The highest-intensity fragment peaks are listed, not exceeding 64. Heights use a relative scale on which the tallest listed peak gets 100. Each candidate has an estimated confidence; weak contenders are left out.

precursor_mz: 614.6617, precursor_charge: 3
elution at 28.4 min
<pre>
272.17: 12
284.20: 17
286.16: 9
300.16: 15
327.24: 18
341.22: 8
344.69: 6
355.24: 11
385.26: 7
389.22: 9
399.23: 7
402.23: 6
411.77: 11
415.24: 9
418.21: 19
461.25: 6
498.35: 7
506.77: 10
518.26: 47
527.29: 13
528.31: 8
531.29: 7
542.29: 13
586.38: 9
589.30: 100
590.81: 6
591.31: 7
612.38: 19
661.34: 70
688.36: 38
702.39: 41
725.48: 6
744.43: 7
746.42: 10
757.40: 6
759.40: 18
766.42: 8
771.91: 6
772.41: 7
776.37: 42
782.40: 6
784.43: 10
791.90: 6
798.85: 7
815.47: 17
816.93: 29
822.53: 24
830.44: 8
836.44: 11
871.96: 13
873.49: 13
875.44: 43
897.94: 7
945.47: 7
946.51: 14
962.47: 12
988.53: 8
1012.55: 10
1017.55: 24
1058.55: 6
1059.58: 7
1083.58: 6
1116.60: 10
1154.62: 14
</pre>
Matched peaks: y3 +VDR 389.22 | y4 +E 518.26 | y5 +A 589.30 | y6 +V 688.36 | y6(2+) 344.69 | y7 +A 759.40 | y8 +A 830.44 | y9 +D 945.47 | y10 +L 1058.55 | y14(2+) 771.91 | y15(2+) +E 836.44 | y16(2+) +A 871.96 | b3 +VAE 300.16 | b4 +V 399.23 | b5 +Q 527.29 | b7 +KE 784.43 | b9 +LD 1012.55 | b9(2+) 506.77 | b10 +A 1083.58 | b10(2+) 542.29 | b11 +A 1154.62 | b7-18 766.42 | y14(2+) iso1 772.41
Hits: {"VAEVQKELDAAVAEVDR": "fairly high, 90%"}
Molecular formula: C78H132N22O29 | Calculated monoisotopic mass: 1840.9531 Da | Share of listed intensity explained: 39% | Bond coverage: 13 of 16 | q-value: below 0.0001 | Source protein: ABC transporter, ATP-binding protein (MXAN_2407, Q1D9P6) | Organism: Myxococcus xanthus

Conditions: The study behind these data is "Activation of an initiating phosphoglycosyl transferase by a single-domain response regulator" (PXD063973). Species sampled: Myxococcus xanthus DK 1622. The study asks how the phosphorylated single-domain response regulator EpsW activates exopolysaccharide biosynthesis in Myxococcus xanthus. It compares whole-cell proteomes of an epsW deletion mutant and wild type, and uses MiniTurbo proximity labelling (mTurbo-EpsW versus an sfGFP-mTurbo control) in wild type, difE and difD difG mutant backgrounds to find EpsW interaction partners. Experimental condition: strain: DK1622 background; material: cells. Proteolytic enzyme: trypsin. These are HCD spectra acquired on Orbitrap Exploris 480.